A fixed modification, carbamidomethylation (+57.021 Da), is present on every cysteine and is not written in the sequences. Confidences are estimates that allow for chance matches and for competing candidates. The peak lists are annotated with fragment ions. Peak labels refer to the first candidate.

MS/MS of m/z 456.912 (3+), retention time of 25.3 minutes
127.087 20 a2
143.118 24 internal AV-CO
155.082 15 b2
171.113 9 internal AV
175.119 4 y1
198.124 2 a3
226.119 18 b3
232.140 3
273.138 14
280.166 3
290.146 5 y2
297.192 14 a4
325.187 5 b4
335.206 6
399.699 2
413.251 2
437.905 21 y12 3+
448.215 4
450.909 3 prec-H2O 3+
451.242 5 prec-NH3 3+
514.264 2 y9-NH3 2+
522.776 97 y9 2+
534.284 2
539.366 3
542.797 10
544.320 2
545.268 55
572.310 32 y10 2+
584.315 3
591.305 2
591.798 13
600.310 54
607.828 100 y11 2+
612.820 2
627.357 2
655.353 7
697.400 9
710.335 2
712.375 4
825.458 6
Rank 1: GPAVPRLTSAEDR - 0.90
Mods: none
Chemical formula: C57H97N19O20
Explained intensity: 64%
Precursor neutral mass: 1367.714 Da
Order not fixed by the main ion series: P5-E11

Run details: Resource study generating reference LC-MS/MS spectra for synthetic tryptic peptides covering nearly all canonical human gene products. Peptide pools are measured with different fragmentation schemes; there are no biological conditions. Sample details: run type: standard. Fragmentation by HCD. These are synthetic peptides, not a digest.